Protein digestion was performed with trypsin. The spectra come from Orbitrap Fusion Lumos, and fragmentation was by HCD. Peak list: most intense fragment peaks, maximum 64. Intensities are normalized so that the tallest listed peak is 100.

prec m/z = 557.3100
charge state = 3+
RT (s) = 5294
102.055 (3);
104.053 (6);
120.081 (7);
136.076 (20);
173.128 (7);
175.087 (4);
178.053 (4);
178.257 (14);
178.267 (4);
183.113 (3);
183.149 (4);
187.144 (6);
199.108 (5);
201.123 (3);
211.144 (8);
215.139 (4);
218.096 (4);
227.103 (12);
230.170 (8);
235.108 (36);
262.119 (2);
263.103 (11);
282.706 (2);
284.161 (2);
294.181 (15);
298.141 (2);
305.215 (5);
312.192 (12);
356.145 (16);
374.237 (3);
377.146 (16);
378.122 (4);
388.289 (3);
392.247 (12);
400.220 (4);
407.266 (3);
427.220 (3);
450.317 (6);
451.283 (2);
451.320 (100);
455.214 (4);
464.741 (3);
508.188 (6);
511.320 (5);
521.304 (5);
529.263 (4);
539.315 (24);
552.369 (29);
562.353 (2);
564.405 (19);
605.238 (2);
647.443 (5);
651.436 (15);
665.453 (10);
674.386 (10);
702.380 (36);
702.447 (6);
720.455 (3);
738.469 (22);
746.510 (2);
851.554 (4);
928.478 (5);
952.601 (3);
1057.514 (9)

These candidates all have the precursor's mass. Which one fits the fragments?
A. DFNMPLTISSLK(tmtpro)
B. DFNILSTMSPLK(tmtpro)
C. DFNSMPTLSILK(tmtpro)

Which one? A, DFNMPLTISSLK(tmtpro).

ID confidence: 99%
Interpreted peaks:
104.053  M immonium
120.081  F immonium
173.128  int IS-CO
183.113  int IS-H2O
183.149  int PL-CO
187.144  int LT-CO
201.123  int IS
211.144  int PL
215.139  int LT
235.108  a2
262.119  int FN
263.103  b2
282.706  y2++
294.181  int PLT-H2O
305.215  cleaved tag
312.192  int PLT
377.146  b3
451.320  y1
508.188  b4
564.405  y2
605.238  b5
651.436  y3
720.455  y4-H2O
738.469  y4
851.554  y5
952.601  y6